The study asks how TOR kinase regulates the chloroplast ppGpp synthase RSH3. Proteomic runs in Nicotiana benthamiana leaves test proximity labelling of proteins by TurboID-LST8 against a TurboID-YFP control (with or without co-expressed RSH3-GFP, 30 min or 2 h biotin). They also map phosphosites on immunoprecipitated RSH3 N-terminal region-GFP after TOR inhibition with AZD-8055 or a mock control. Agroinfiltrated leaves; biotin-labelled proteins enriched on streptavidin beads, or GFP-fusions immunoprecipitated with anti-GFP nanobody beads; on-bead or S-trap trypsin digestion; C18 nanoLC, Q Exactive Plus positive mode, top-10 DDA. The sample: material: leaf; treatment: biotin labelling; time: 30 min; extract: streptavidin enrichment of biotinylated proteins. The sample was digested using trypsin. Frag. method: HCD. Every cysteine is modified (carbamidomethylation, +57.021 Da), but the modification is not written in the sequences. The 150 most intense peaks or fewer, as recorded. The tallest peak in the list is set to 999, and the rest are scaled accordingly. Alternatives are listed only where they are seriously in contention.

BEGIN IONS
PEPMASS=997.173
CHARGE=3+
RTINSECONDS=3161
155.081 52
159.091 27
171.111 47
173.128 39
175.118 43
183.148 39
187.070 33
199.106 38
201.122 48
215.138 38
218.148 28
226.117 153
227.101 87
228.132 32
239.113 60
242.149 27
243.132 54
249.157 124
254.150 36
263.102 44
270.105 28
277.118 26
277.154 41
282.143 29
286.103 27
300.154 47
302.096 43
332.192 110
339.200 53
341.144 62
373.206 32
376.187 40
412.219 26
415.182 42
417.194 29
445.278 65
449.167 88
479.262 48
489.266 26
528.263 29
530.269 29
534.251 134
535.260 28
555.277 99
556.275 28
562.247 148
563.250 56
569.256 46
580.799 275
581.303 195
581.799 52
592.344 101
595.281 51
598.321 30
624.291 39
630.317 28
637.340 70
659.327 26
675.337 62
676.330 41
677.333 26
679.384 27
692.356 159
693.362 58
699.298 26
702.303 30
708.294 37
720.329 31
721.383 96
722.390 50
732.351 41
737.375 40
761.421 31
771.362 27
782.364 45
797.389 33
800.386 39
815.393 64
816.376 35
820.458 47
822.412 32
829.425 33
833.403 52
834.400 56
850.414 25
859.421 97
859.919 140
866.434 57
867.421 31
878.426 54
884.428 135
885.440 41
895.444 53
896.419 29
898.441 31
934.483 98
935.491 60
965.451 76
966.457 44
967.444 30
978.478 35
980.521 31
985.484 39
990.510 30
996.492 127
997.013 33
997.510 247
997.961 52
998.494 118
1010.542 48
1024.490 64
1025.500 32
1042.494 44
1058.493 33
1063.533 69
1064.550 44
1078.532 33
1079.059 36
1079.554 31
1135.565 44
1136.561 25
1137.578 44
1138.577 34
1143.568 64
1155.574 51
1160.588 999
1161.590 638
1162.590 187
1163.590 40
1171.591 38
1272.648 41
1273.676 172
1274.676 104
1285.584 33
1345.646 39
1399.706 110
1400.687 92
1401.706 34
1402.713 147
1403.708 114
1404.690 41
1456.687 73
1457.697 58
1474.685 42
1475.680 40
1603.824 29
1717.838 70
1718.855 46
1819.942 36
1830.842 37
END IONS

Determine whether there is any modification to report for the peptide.
Negative.

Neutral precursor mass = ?
Multiplying (m/z − 1.00728) by 3 gives a neutral mass of 2988.497 Da.

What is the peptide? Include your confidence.
FDEGIIGTPQLTDSIELPENVEFLGQK - 99%

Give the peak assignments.
- y3, 332.192
- y4, 445.278
- y5, 592.344
- y6, 721.383
- y7, 820.458
- y8, 934.483
- y9, 1063.533
- y10, 1160.588
- y10++, 580.799
- y11, 1273.676
- y11++, 637.340
- y12, 1402.713
- y15, 1717.838
- y15++, 859.421
- y19++, 1079.059
- b2, 263.102
- b4, 449.167
- b5, 562.247
- b6, 675.337
- b7, 732.351
- b8, 833.403
- b10, 1058.493
- b11, 1171.591
- b12, 1272.648
- b14, 1474.685
- y10-NH3, 1143.568
- y15-H2O++, 850.414
- b8-H2O, 815.393
- b14-H2O, 1456.687
- a5, 534.251
- internal GI, 171.111
- internal SI-CO, 173.128
- internal EG, 187.070
- internal TP, 199.106
- internal SI, 201.122
- internal LT, 215.138
- internal PQ, 226.117
- internal PE, 227.101
- internal QL, 242.149
- internal IE, 243.132
- internal EF, 277.118
- internal EGI-H2O, 282.143
- internal EGI, 300.154
- internal DEG, 302.096
- internal PQL, 339.200
- internal PEN, 341.144
- internal VEF, 376.187
- internal DEGI, 415.182
- internal LTDS, 417.194
- internal VEFL, 489.266
- internal PQLTD, 555.277
- internal PENVE, 569.256
- internal PQLTD isotope, 556.275
- b5 isotope, 563.250
- y10++ isotope, 581.303
- y6 isotope, 722.390
- b8 isotope, 834.400
- y15++ isotope, 859.919
- y8 isotope, 935.491
- y19++ isotope, 1079.554
- y10 isotope, 1161.590
- y10 2nd isotope, 1162.590
- y10 3rd isotope, 1163.590
- y11 isotope, 1274.676
- y12 isotope, 1403.708
- b14-H2O isotope, 1457.697
- b14 isotope, 1475.680
- y15 isotope, 1718.855

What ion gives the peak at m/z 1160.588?
It is y10 at m/z 1160.588: the last 10 residues (PENVEFLGQK), charge 1+.

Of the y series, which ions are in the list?
y3, y4, y5, y6, y7, y8, y9, y10, y11, y12, y15 and y19.